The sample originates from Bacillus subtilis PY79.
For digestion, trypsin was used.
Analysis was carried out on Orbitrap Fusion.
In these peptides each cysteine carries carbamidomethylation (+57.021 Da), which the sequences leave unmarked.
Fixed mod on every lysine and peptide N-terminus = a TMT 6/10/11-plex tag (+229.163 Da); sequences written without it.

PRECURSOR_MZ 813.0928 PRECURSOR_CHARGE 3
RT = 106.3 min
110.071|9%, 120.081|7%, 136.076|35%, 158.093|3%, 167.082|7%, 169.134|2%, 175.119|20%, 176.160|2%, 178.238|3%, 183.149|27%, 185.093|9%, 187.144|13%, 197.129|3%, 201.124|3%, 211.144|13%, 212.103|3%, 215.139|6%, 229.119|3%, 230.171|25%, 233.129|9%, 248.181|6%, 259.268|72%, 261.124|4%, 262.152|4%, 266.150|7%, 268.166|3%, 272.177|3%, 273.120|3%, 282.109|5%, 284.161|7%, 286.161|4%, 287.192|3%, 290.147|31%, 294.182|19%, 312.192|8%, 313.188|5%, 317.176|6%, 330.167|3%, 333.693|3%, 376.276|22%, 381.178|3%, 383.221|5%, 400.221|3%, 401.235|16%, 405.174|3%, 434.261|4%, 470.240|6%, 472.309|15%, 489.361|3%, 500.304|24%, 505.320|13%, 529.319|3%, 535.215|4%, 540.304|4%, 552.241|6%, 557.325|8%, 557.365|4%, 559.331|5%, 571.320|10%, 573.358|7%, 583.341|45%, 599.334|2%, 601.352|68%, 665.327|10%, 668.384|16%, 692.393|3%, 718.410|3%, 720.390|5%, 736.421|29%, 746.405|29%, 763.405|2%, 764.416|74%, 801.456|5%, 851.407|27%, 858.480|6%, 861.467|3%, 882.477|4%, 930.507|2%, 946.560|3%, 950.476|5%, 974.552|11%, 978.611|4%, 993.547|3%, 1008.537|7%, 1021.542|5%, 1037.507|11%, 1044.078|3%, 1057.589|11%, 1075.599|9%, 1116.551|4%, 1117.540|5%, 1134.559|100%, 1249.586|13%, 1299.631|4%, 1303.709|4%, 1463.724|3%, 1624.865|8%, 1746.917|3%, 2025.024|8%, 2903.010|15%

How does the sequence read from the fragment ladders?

The 3+ precursor ion, m/z 813.0928, has neutral mass 2436.257 Da.

y ladder, read from the C-terminal end, beginning with water plus a proton (19.018):
y1 175.119: +156.101 = R
y2 290.147: +115.028 = D
y3 405.174: +115.027 = D
y4 552.241: +147.067 = F
y5 665.327: +113.086 = L/I
y6 851.407: +186.080 = W
y7 950.476: +99.069 = V
y8 1037.507: +87.031 = S
y9 1134.559: +97.052 = P
y10 1249.586: +115.027 = D
y12 1463.724: +214.138 = tentatively L/I + T, order unknown
Last y ion to whole peptide (MH+): 973.54 = an open gap

b series, read from the N-terminus, starting from a proton (1.007):
b1 287.192: +286.185 = G with the terminal +229.16
b2 401.235: +114.043 = N
b3 500.304: +99.069 = V
b4 601.352: +101.048 = T
b5 764.416: +163.064 = Y
b6 861.467: +97.051 = P
b7 974.552: +113.085 = L/I
b8 1075.599: +101.047 = T
b10 1303.709: +228.110 = tentatively D + L/I, or E + V, or M + P, order unknown

Joining the ladders at b 1075.599 and y 1249.586: 113.09 = L/I

Peptide matched to the spectrum: GNVTYPITIDPSVWIFDDR, computed mass 2436.253 Da. The masses do not tell L from I, so that choice is not read from the ladders.

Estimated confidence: secure
Matched peaks: y9 (1134.559), b5 (764.416), b4 (601.352), b4-H2O (583.341), imm(Y) (136.076), y2 (290.147), a5 (736.421), b5-H2O (746.405), y6 (851.407), internal PI-CO (183.149), whole tag (230.171), b3 (500.304), y1 (175.119), internal PIT-H2O (294.182), b2 (401.235), a3 (472.309), internal IT-CO (187.144), internal PI (211.144), y10 (1249.586), y8 (1037.507), b7 (974.552), b8-H2O (1057.589), y5 (665.327), b8 (1075.599), internal YP-CO (233.129), internal PS (185.093), internal PIT (312.192), imm(F) (120.081), a4 (573.358), internal PS-H2O (167.082), internal PSV (284.161), internal PSV-H2O (266.150), internal IT (215.139), y4 (552.241), internal PSVW (470.240), y7 (950.476), b2-H2O (383.221), y9-NH3 (1117.540), internal PITID (540.304), internal YP (261.124), y9-H2O (1116.551), b10 (1303.709), y4-NH3 (535.215), internal IT-H2O (197.129), y2-NH3 (273.120), y3 (405.174), internal VT (201.124), b6 (861.467), y1-NH3 (158.093), internal ID (229.119), internal TID (330.167), a7 (946.560), b1 (287.192), y12 (1463.724)